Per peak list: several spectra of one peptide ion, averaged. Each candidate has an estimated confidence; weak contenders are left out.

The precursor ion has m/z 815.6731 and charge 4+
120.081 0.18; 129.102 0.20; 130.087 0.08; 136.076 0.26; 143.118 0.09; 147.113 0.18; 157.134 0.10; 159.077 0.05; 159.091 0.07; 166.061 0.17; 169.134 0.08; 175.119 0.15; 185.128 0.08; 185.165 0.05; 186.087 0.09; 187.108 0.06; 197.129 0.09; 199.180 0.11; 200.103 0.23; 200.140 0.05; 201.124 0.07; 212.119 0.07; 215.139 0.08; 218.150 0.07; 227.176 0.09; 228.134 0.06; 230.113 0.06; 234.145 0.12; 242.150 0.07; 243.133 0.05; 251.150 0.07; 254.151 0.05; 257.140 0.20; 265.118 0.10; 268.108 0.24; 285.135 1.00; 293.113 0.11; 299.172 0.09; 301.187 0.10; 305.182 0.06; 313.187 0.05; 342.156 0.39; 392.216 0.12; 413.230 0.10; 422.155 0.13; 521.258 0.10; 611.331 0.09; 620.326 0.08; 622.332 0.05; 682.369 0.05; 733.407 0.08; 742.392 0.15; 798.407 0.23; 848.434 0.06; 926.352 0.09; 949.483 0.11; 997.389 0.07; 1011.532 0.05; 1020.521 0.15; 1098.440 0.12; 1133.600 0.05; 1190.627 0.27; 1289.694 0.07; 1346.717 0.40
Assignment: ALGQVDIVAN[Deamidated]YN[Deamidated]GRRFHGVGLATDIVESSAK
Confidence in the match: 98%
Theoretical neutral mass: 3258.6633 Da | Intensity explained: 46% | Backbone bonds with an ion: 18 of 30 | Protein match: 2-isopropylmalate synthase (leuA, P09151) | Stretches of unproven order: A1-L2, Q4-A9, N10-F16
Fragment ions: 120.081 imm(F), 129.102 y1-H2O, 130.087 y1-NH3, 136.076 imm(Y), 147.113 y1, 157.134 a2, 185.128 b2, 200.140 y2-H2O, 201.124 y2-NH3, 218.150 y2, 242.150 b3, 299.172 internal LGQ, 305.182 y3, 342.156 internal FHG, 392.216 y4, 521.258 y5, 620.326 y6, 733.407 y7, 742.392 y15++, 798.407 y22+++, 848.434 y8, 949.483 y9, 1020.521 y10, 1133.600 y11, 1190.627 y12, 1289.694 y13, 1346.717 y14

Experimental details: The sample was taken from Escherichia coli. Fragmentation | HCD.